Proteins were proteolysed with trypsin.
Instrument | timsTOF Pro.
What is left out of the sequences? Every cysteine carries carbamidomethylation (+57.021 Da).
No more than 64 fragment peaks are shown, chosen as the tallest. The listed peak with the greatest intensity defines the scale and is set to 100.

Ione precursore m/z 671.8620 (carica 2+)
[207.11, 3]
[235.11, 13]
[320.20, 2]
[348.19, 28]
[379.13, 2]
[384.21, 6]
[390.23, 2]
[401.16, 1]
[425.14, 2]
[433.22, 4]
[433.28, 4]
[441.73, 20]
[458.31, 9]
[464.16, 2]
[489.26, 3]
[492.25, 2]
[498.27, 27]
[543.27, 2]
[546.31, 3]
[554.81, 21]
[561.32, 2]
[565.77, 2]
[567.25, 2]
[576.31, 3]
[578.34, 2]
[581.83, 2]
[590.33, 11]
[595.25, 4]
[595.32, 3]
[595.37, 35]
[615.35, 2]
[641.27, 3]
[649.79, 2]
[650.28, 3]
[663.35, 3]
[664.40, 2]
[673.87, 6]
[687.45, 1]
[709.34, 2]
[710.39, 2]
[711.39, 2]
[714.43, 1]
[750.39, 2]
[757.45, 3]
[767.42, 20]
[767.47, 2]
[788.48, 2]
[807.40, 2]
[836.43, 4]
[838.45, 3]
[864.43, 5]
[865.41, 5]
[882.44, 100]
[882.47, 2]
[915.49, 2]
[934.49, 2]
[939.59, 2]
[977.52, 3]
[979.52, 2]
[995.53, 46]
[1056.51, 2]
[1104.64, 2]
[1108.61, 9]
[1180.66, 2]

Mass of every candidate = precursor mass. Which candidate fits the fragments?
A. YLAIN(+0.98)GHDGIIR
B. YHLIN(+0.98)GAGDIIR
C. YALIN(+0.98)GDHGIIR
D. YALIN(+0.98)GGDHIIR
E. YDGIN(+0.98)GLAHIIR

C
Match counts for b and y ions: 11 for A, 1 for B, 15 for C, 13 for D and 1 for E.

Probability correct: 0.99
Peak labels:
207.11  a_2
235.11  b_2
320.20  a_3
348.19  b_3
384.21  y_7^2
425.14  int N(+0.98)GDH
441.73  y_8^2
458.31  y_4
489.26  y_9-18^2
498.27  y_9^2
554.81  y_10^2
576.31  b_5
578.34  y_5-17
590.33  y_11^2
595.37  y_5
663.35  precursor-17^2
710.39  y_6
750.39  y_7-17
767.42  y_7
864.43  y_8-18
865.41  y_8-17
882.44  y_8
977.52  y_9-18
995.53  y_9
1108.61  y_10